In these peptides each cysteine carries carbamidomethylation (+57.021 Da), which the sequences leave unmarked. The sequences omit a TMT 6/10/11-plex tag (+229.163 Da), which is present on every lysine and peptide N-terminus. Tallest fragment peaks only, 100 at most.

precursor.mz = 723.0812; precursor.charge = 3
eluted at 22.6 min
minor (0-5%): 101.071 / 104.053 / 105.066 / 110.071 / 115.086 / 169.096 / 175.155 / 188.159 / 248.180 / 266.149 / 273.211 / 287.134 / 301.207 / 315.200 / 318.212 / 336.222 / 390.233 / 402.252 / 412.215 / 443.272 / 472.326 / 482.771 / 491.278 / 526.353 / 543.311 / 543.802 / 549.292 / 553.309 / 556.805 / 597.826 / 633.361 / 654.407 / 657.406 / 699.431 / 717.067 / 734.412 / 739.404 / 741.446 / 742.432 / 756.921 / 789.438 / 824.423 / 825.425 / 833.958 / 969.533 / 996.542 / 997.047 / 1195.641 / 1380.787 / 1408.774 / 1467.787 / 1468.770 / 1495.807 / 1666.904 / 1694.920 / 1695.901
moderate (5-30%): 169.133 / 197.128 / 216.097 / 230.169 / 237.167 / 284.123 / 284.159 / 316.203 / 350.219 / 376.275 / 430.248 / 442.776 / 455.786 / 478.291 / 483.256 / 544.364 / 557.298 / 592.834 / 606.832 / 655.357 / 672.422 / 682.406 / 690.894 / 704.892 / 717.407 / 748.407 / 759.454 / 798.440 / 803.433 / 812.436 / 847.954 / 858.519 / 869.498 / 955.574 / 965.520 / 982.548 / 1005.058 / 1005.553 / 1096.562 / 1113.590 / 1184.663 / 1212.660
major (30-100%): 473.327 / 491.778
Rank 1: AELRPADMVPVSQAPK 0.99
Formula: C90[13C]8H165N23[15N]2O27S
Calculated mass: 2166.2237 Da
Intensity explained: 79%
Bond coverage: 12 of 15
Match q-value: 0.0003
Precursor neutral mass: 2166.222 Da
Order taken from the database: L3-R4, P5-D7
Fragment assignments: y1 376.275; y2 473.327; y2++ 237.167; y3 544.364; y4 672.422; y5 759.454; y6 858.519; y7 955.574; y7++ 478.291; y14++ 869.498; b1 301.207; b2 430.248; b4 699.431; b4++ 350.219; b7 982.548; b7++ 491.778; b8 1113.590; b8++ 557.298; b9 1212.660; b9++ 606.832; b10++ 655.357; b11 1408.774; b11++ 704.892; b12 1495.807; b12++ 748.407; b13++ 812.436; b14++ 847.954; y3-H2O 526.353; y4-H2O 654.407; y5-H2O 741.446; y5-NH3 742.432; b4-NH3 682.406; b5-NH3++ 390.233; b7-NH3 965.520; b7-H2O++ 482.771; b8-NH3 1096.562; b9-H2O++ 597.826; b12-H2O++ 739.404; b13-H2O++ 803.433; a1 273.211; a2 402.252; a9 1184.663; a11 1380.787; precursor-NH3+++ 717.407; int. PA 169.096; int. VP-CO 169.133; int. VP 197.128; int. SQ 216.097; int. PVS-H2O 266.149; int. PAD 284.123; int. PVS 284.159; int. SQA 287.134; int. PVSQ 412.215; int. PVSQA 483.256; imm(Q) 101.071; imm(M) 104.053; tag ion 230.169

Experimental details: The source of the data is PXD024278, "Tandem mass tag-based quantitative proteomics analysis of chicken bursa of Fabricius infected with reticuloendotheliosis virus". Biological source: Gallus gallus. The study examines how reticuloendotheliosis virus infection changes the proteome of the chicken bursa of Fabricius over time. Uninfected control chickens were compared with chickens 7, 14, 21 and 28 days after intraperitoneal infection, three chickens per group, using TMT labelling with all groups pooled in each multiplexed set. Recorded for this sample: strain: specific-pathogen-free chicken; material: bursa of Fabricius; fraction: 5. The digestion used trypsin. The instrument was Q Exactive Plus, and the fragmentation method was HCD.